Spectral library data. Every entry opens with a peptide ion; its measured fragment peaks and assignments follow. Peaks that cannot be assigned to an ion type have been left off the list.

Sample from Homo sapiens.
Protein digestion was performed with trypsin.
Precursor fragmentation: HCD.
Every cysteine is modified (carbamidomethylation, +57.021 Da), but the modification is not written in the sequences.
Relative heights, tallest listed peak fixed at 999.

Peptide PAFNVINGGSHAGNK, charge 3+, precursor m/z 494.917
{954.474, 358} y10
{841.390, 999} y9
{824.369, 298} y9-17
{727.348, 509} y8
{529.277, 733} b5
{512.251, 204} b5-17
{501.286, 318} a5
{430.209, 751} b4
{361.188, 261} FNV internal
{333.157, 179} AFN internal
{316.165, 223} b3
{262.119, 605} FN internal
{214.119, 182} NV internal
{186.124, 371} NV-28 internal
{169.098, 974} b2
{147.113, 575} y1
{141.103, 993} a2
{130.087, 381} y1-17
{129.103, 784} y1-18
{120.081, 772} Imm-F
{110.072, 478} Imm-H
Match probability: 90%

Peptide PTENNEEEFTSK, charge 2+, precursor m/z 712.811
{1327.564, 475} y11
{1226.516, 528} y10
{1209.494, 146} y10-17
{1208.504, 132} y10-18
{1097.478, 525} y9
{1080.458, 124} y9-17
{983.434, 348} y8
{869.390, 292} y7
{740.350, 381} y6
{704.308, 282} p-17(2+)
{703.810, 271} p-18(2+)
{611.307, 290} y5
{482.262, 454} y4
{335.193, 605} y3
{328.150, 183} b3
{310.140, 340} b3-18
{259.093, 158} EE internal
{241.082, 175} EE-18 internal
{234.145, 660} y2
{231.096, 161} TE internal
{216.135, 174} y2-18
{199.108, 730} b2
{181.097, 412} b2-18
{171.113, 999} a2
{147.113, 472} y1
{130.086, 257} y1-17
{129.103, 849} y1-18
{120.081, 245} Imm-F
{102.056, 257} Imm-E
Match probability: 99%